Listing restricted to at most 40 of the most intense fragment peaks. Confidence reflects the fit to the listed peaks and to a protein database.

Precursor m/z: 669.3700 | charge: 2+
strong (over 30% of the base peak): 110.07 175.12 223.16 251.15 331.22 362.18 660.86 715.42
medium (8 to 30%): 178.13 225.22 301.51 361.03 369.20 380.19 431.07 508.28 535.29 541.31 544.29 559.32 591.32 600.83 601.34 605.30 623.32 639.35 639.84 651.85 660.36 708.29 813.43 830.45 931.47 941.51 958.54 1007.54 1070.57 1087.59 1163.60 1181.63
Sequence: HLEKDAALERR (moderate, 70%); else HIEKDAALERR (very weak, 25%)
The sequence fits with Ile and with Leu.
Neutral mass: 1336.725 Da
Peak identities, taking the likeliest candidate:
110.07: H immonium
175.12: y1
223.16: a2
251.15: b2
331.22: y2
362.18: b3-18
380.19: b3
508.28: b4
535.29: y9-18^2
544.29: y9^2
600.83: y10^2
605.30: b5-18
623.32: b5
660.36: p-18^2
660.86: p-17^2
715.42: y6
830.45: y7
941.51: y8-17
958.54: y8
1070.57: y9-17
1087.59: y9

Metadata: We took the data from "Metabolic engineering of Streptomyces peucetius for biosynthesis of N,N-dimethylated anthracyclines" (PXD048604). Sample organism: Streptomyces peucetius subsp. caesius. The proteins underwent trypsin digestion. MS instrument: Q Exactive HF | fragmentation: HCD.